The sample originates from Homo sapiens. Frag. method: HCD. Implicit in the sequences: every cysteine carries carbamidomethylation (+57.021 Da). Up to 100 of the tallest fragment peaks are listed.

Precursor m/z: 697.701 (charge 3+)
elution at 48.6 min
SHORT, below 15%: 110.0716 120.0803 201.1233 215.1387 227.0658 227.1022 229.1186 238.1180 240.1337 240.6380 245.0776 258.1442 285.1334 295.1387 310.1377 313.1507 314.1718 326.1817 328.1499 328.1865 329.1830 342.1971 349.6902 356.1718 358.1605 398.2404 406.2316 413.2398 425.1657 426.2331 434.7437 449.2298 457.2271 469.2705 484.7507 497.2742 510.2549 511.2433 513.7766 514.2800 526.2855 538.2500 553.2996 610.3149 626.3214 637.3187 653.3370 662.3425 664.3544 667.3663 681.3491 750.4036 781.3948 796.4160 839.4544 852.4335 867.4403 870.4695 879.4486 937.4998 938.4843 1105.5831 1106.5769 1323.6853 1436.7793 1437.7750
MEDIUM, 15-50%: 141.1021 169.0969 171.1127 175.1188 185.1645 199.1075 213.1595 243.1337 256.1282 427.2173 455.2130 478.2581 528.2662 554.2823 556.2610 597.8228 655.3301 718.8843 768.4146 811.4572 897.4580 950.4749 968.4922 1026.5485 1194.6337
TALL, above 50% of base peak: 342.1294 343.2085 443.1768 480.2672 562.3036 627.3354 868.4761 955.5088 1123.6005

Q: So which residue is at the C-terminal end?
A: Arginine, symbol R.

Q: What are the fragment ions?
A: 175.1188 = y1+; 343.2085 = y3+; 480.2672 = y4+; 240.6380 = y4++; 627.3354 = y5+; 314.1718 = y5++; 349.6902 = y6++; 811.4572 = y7+; 406.2316 = y7++; 868.4761 = y8+; 434.7437 = y8++; 955.5088 = y9+; 478.2581 = y9++; 1026.5485 = y10+; 513.7766 = y10++; 1123.6005 = y11+; 562.3036 = y11++; 1194.6337 = y12+; 597.8228 = y12++; 1323.6853 = y13+; 662.3425 = y13++; 718.8843 = y14++; 199.1075 = b2+; 328.1499 = b3+; 443.1768 = b4+; 556.2610 = b5+; 655.3301 = b6+; 768.4146 = b7+; 897.4580 = b8+; 968.4922 = b9+; 326.1817 = y3-NH3+; 610.3149 = y5-NH3+; 681.3491 = y6-NH3+; 426.2331 = y8-NH3++; 937.4998 = y9-H2O+; 938.4843 = y9-NH3+; 1105.5831 = y11-H2O+; 1106.5769 = y11-NH3+; 553.2996 = y11-H2O++; 653.3370 = y13-H2O++; 310.1377 = b3-H2O+; 425.1657 = b4-H2O+; 538.2500 = b5-H2O+; 637.3187 = b6-H2O+; 750.4036 = b7-H2O+; 879.4486 = b8-H2O+; 950.4749 = b9-H2O+; 171.1127 = a2+; 528.2662 = a5+; 141.1021 = AP-CO internal; 169.0969 = AP internal; 185.1645 = IV-CO internal; 201.1233 = DI-CO internal; 213.1595 = IV internal; 215.1387 = LE-CO internal; 227.0658 = ED-H2O internal; 227.1022 = PE internal; 229.1186 = DI internal; 238.1180 = PAS-H2O internal; 240.1337 = APA internal; 243.1337 = LE internal; 245.0776 = ED internal; 256.1282 = PAS internal; 258.1442 = SGL internal; 285.1334 = FH internal; 313.1507 = PASG internal; 328.1865 = DIV internal; 329.1830 = ASGL internal; 342.1294 = PED internal; 356.1718 = AFH internal; 358.1605 = EDI internal; 413.2398 = VLEA internal; 455.2130 = PEDI internal; 457.2271 = EDIV internal; 497.2742 = PASGLA internal; 554.2823 = PEDIV internal; 667.3663 = PEDIVL internal; 110.0716 = immonium H; 120.0803 = immonium F

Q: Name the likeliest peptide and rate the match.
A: TPEDIVLEAPASGLAFHPAR
How sure: very strong
Alternative assignments: none

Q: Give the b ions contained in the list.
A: b2, b3, b4, b5, b6, b7, b8 and b9.

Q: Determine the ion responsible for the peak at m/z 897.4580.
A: m/z 897.4580, ion b8+, the first 8 residues (TPEDIVLE), charge 1+.

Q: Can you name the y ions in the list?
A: y1, y3, y4, y5, y6, y7, y8, y9, y10, y11, y12, y13 and y14.